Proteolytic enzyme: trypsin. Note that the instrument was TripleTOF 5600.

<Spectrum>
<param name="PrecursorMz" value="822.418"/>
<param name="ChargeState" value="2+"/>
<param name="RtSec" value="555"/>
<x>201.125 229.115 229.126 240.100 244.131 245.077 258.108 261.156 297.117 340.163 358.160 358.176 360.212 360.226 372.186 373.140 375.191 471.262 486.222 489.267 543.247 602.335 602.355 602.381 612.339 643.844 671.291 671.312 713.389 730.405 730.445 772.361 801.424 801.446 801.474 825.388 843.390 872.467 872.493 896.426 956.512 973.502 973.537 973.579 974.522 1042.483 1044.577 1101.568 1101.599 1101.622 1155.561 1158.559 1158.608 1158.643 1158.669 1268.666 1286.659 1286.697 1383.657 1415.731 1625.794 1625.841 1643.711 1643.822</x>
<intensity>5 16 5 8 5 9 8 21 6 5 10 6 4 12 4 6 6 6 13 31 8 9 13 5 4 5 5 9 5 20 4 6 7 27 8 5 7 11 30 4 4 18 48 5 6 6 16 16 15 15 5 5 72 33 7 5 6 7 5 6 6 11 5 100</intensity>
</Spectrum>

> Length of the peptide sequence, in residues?
16 residues.

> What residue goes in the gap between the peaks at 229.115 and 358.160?
It works out to 129.045, which fits glutamate (E) (residue mass 129.043).

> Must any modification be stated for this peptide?
No, there is none to report.

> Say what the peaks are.
a2 at 201.125, b2 at 229.115, int EQ-18 at 240.100, y2-17 at 244.131, int DE at 245.077, int EQ at 258.108, y2 at 261.156, b3 at 358.160, y3 at 360.226, int TAAQ at 372.186, y4-18 at 471.262, b4 at 486.222, y4 at 489.267, b5 at 543.247, y5 at 602.355, y13^2 at 643.844, b7 at 671.291, y6-17 at 713.389, y6 at 730.405, b8 at 772.361, y7 at 801.446, b9-18 at 825.388, b9 at 843.390, y8 at 872.493, b10-18 at 896.426, y9-17 at 956.512, y9 at 973.537, b11 at 1042.483, y10 at 1044.577, y11 at 1101.599, b12 at 1155.561, y12 at 1158.608, y13-18 at 1268.666, y13 at 1286.659, b14 at 1383.657, y14 at 1415.731, precursor at 1643.822

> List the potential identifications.
- LDEQGGATAAQIEVNK 99%

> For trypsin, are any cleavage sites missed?
It has none.